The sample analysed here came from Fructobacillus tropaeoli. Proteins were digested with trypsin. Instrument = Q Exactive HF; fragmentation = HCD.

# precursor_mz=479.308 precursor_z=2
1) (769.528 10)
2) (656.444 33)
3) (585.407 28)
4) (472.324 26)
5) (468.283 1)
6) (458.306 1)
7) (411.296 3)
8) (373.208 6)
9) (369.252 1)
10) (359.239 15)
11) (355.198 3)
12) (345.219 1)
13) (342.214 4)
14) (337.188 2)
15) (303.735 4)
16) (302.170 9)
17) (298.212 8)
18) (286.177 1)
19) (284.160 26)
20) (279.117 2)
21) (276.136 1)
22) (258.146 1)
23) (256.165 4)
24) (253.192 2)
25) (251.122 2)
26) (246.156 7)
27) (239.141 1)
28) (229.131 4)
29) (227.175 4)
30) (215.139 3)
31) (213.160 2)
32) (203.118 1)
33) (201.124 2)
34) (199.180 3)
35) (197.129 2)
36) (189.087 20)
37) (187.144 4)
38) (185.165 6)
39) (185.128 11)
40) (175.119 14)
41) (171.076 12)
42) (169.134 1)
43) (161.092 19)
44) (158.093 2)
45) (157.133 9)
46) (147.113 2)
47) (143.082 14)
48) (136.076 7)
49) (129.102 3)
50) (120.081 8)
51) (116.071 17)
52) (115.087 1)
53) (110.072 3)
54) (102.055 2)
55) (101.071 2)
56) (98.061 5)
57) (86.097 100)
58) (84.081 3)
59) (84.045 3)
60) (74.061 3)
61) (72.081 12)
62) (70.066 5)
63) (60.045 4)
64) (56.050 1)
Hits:
  STLALLLAR: 99%
Modified residues: none | Bonds covered: 7 of 8 | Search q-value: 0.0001 | Observed mass: 956.601 Da
Peak assignments:
1) (769.528 10) y7
2) (656.444 33) y6
3) (585.407 28) y5
4) (472.324 26) y4
5) (468.283 1) b5-H2O
6) (458.306 1) unassigned
7) (411.296 3) LALL internal
8) (373.208 6) b4
9) (369.252 1) unassigned
10) (359.239 15) y3
11) (355.198 3) b4-H2O
12) (345.219 1) unassigned
13) (342.214 4) y3-NH3
14) (337.188 2) unassigned
15) (303.735 4) unassigned
16) (302.170 9) b3
17) (298.212 8) LAL internal
18) (286.177 1) TLA internal
19) (284.160 26) b3-H2O
20) (279.117 2) unassigned
21) (276.136 1) unassigned
22) (258.146 1) unassigned
23) (256.165 4) unassigned
24) (253.192 2) unassigned
25) (251.122 2) unassigned
26) (246.156 7) y2
27) (239.141 1) unassigned
28) (229.131 4) y2-NH3
29) (227.175 4) LL internal
30) (215.139 3) TL internal
31) (213.160 2) unassigned
32) (203.118 1) unassigned
33) (201.124 2) unassigned
34) (199.180 3) LL-CO internal
35) (197.129 2) TL-H2O internal
36) (189.087 20) b2
37) (187.144 4) TL-CO internal
38) (185.165 6) unassigned
39) (185.128 11) LA internal
40) (175.119 14) y1
41) (171.076 12) b2-H2O
42) (169.134 1) unassigned
43) (161.092 19) a2
44) (158.093 2) y1-NH3
45) (157.133 9) LA-CO internal
46) (147.113 2) unassigned
47) (143.082 14) unassigned
48) (136.076 7) unassigned
49) (129.102 3) unassigned
50) (120.081 8) unassigned
51) (116.071 17) unassigned
52) (115.087 1) unassigned
53) (110.072 3) unassigned
54) (102.055 2) unassigned
55) (101.071 2) unassigned
56) (98.061 5) unassigned
57) (86.097 100) imm L/I
58) (84.081 3) unassigned
59) (84.045 3) unassigned
60) (74.061 3) imm T
61) (72.081 12) unassigned
62) (70.066 5) unassigned
63) (60.045 4) a1
64) (56.050 1) unassigned